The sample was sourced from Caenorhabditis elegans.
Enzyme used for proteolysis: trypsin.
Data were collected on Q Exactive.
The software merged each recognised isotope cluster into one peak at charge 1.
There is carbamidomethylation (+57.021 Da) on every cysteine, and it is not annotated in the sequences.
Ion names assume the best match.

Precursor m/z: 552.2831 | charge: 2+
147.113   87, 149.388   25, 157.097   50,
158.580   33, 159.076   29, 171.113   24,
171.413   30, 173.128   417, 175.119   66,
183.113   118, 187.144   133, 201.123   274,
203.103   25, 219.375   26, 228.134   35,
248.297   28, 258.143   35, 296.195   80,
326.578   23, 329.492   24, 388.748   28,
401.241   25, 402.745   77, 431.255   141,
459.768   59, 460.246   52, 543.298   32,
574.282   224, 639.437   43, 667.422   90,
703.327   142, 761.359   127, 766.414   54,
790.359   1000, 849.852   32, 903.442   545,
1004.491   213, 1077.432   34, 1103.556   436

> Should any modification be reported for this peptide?
No, nothing to report.

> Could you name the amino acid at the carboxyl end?
K = lysine.

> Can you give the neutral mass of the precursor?
Neutral mass: 1102.552 Da; formula: (m/z − 1.00728) × 2.

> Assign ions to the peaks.
y1 +K = 147.11 | y4 +PSE = 460.25 | y6 +GG = 574.28 | y7 +E = 703.33 | y8 +S = 790.36 | y9 +I = 903.44 | y10 +T = 1004.49 | b2 +VT = 201.12 | b4 +IS = 401.24 | y2-H2O = 258.14 | b2-H2O = 183.11 | b3-H2O = 296.20 | a2 = 173.13 | p = 1103.56

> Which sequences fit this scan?
VTISEGGPSEK (confident, 99%)

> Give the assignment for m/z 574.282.
The peak at m/z 574.282 is assigned to y6, which represents the last 6 residues (GGPSEK), charge 1+.